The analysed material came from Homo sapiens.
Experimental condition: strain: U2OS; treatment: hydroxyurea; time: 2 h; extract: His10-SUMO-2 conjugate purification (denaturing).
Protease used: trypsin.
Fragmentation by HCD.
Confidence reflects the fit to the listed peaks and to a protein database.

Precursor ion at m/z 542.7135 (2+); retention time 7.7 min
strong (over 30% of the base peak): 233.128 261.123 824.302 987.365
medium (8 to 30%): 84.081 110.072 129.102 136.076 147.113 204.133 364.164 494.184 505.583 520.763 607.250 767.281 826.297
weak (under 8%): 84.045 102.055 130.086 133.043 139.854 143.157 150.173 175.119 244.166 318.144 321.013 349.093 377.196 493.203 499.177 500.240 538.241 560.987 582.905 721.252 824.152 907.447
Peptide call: PYGC[+57.0215]NEC[+57.0215]GK
Estimated probability: 90%
Formula: C43H65N13O16S2
Theoretical neutral mass: 1083.4114 Da
Mass error: +1.0 ppm
Share of listed intensity explained: 82%
Bond coverage: 8 of 8
Measured neutral mass: 1083.412 Da
Residues the ladder does not order: none
Identified fragments: y1 at 147.113 | y2 at 204.133 | y3 at 364.164 | y4 at 493.203 | y5 at 607.250 | y6 at 767.281 | y7 at 824.302 | y8 at 987.365 | y8^2+ at 494.184 | b2 at 261.123 | b3 at 318.144 | y1-18 at 129.102 | y1-17 at 130.086 | a2 at 233.128 | imm E-18 at 84.045 | imm K-17 at 84.081 | imm E at 102.055 | imm C(cam) at 133.043 | imm Y at 136.076